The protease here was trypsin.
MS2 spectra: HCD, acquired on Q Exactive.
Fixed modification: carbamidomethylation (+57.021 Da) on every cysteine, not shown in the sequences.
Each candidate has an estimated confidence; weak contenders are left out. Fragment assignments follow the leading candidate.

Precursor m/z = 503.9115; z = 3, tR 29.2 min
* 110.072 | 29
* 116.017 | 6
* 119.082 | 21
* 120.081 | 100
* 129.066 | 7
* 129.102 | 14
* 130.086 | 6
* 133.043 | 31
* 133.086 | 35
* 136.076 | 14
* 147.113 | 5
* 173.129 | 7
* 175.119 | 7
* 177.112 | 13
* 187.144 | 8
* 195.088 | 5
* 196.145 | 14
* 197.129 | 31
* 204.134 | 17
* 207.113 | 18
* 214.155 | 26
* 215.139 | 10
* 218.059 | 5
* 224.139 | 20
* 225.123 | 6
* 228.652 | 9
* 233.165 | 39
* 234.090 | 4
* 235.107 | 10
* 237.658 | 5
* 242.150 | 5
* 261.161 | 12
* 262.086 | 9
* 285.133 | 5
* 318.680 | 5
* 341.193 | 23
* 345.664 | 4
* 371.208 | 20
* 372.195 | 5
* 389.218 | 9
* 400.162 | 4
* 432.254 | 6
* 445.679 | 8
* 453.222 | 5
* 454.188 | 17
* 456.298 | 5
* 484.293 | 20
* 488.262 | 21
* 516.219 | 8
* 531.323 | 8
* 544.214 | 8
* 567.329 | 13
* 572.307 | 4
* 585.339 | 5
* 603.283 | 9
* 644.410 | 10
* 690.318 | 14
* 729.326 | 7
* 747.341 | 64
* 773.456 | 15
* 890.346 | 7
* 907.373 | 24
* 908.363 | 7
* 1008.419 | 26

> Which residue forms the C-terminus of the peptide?
Lysine, symbol K.

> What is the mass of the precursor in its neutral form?
That works out to 1508.713 Da: (m/z − 1.00728) × 3.

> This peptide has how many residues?
Number of residues: 13.

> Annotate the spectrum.
110.072 -> immonium H | 120.081 -> immonium F | 129.102 -> y_1-H2O | 130.086 -> y_1-NH3 | 133.043 -> immonium C(cam) | 147.113 -> y_1 | 187.144 -> IT-CO internal | 195.088 -> HG internal | 197.129 -> IT-H2O internal | 204.134 -> y_2 | 214.155 -> a_2 | 215.139 -> IT internal | 218.059 -> CG internal | 224.139 -> b_2-H2O | 225.123 -> b_2-NH3 | 233.165 -> LF-CO internal | 234.090 -> TC-CO internal | 242.150 -> b_2 | 261.161 -> LF internal | 262.086 -> TC internal | 285.133 -> FH internal | 341.193 -> y_3 | 345.664 -> y_6++ | 371.208 -> b_3-H2O | 372.195 -> b_3-NH3 | 389.218 -> b_3 | 400.162 -> DFH internal | 445.679 -> y_8-NH3++ | 454.188 -> y_8++ | 484.293 -> b_4-H2O | 488.262 -> y_4 | 585.339 -> b_5-H2O | 603.283 -> y_5 | 690.318 -> y_6 | 729.326 -> y_7-H2O | 747.341 -> y_7 | 890.346 -> y_8-NH3 | 907.373 -> y_8 | 1008.419 -> y_9

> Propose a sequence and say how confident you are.
QLFITCGSDFHGK
Assignment confidence: secure, 99%

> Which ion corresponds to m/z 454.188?
m/z 454.188 is identified as y_8++, representing the last 8 residues (CGSDFHGK), charge 2+.

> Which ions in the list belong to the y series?
y1, y2, y3, y4, y5, y6, y7, y8 and y9.

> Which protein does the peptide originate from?
PHP domain protein (ANACAC_02841, B0MH79, Anaerostipes caccae), residues 265 to 277.